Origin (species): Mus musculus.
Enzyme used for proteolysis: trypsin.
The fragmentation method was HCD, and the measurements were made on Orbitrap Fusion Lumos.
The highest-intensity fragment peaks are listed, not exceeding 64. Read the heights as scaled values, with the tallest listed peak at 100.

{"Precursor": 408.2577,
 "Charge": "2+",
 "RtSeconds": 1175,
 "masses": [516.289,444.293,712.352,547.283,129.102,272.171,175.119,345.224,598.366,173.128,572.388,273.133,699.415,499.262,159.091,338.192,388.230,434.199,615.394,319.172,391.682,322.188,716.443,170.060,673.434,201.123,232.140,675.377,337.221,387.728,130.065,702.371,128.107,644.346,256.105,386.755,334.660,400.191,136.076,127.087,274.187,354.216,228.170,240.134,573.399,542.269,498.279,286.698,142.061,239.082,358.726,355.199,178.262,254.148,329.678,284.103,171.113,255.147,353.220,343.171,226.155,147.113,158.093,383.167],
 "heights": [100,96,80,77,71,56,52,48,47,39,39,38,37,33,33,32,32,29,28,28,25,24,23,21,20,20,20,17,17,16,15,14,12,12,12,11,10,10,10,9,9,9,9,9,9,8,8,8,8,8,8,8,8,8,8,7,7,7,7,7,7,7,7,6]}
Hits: {"[Carbamyl]-VTKVLGR": "45%", "VTK[Carbamyl]VLGR": "40%"}
Localization is not certain.
Protein: Small ribosomal subunit protein eS28 (Rps28, P62858); Position in protein: 14-20; Protein's organism: Mus musculus; Measured neutral mass: 814.501 Da
Fragment ions under the best match: y1 175.119; y2 232.140; y3 345.224; y4 444.293; y5 572.388; y5++ 286.698; y6 673.434; y6++ 337.221; y1-NH3 158.093; b3-H2O 354.216; b3-NH3 355.199